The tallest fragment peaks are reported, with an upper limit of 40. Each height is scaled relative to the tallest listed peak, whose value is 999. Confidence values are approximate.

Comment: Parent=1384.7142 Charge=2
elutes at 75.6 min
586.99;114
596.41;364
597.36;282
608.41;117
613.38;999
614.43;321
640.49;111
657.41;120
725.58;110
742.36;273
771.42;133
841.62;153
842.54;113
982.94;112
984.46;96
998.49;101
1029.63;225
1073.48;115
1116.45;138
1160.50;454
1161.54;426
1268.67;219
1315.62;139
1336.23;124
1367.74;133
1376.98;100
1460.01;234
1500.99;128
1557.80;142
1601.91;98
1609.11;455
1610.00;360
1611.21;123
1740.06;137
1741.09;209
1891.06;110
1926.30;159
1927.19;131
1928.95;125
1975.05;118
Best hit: RVELDETWMPGWGATVVALAPLSGGR
Match probability: 90%
Formula: C124H194N34O36S; Monoisotopic mass: 2767.4116 Da; Mass error: +0.8 ppm; Order taken from the database: R1-D5, P10-W12, A14-V17, A18-L19, A20-R26
Peak identities: b5-NH3 = 596.41 | b5 = 613.38 | b5 isotope = 614.43 | y7-NH3 = 640.49 | y7 = 657.41 | b6-NH3 = 725.58 | b6 = 742.36 | y9 = 841.62 | b8 = 1029.63 | b9 = 1160.50 | y14 = 1268.67 | b12 = 1500.99 | b13 = 1557.80 | y17 = 1609.11 | y17 isotope = 1610.00 | y18 = 1740.06 | y19 = 1926.30 | y19 isotope = 1927.19

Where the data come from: Sample species: Cutibacterium granulosum DSM 20700. The peptides come from proteins digested with trypsin. Precursors were fragmented using CID; instrument: Orbitrap Fusion Lumos. Fragment masses are of low resolution, good to about 0.5 m/z.